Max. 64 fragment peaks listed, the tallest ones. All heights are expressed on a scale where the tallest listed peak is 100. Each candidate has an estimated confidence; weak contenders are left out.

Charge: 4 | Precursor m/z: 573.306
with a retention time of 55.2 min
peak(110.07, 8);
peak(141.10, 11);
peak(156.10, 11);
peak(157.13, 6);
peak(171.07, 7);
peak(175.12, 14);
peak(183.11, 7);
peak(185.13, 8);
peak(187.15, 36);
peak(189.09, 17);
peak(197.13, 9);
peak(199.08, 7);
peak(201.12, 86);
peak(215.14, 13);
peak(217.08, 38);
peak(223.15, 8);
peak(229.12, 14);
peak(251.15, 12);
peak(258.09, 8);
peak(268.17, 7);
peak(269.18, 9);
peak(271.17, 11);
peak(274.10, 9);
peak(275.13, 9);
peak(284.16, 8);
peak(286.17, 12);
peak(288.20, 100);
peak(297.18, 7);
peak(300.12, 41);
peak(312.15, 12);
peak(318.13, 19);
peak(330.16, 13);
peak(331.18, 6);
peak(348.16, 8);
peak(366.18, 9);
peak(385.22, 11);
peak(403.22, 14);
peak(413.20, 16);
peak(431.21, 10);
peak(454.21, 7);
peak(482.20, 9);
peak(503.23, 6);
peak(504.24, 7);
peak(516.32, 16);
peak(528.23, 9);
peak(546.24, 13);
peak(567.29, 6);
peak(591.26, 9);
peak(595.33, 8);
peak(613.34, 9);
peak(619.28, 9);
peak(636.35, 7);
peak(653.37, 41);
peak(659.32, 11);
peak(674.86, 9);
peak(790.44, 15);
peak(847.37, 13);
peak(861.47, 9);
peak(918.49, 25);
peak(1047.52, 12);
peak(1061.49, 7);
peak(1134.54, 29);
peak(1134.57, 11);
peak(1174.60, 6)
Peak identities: y1+ +R 175.12 | y2+ +L 288.20 | y4+ +LD 516.32 | y5+ +H 653.37 | y6+ +H 790.44 | y7+ +A 861.47 | y8+ +G 918.49 | y9+ +E 1047.52 | y10+ +S 1134.57 | y12++ +TI 674.86 | b2+ +DI 229.12 | b3+ +T 330.16 | b5+ +DT 546.24 | b6+ +L 659.32 | y2-NH3+ 271.17 | y3-H2O+ 385.22 | y5-NH3+ 636.35 | b3-H2O+ 312.15 | b5-H2O+ 528.23 | a2+ 201.12 | AI-CO internal 157.13 | AI internal 185.13 | IT-CO internal 187.15 | IT internal 215.14 | TD internal 217.08 | AIT-H2O internal 268.17 | AIT internal 286.17 | TDT-H2O internal 300.12 | TDT internal 318.13 | HLD internal 366.18 | ITDT internal 431.21 | HHLD internal 503.23 | imm(H) 110.07
Proposed sequence: DITDTLVAITISEGAHHLDLR (prob. 0.98)
Modifications: none
Cleavages seen: 14 of 20
Measured neutral mass: 2289.195 Da
Order taken from the database: D1-I2, D4-T5, V7-I9, T10-I11, L18-D19

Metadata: The sample under study is from Oryctolagus cuniculus. Sample details: strain: paternal line R; material: seminal plasma; extract: 1D SDS-PAGE gel slices, in-gel trypsin digest. The protease here was trypsin. The mass spectrometer used for acquisition was TripleTOF 5600.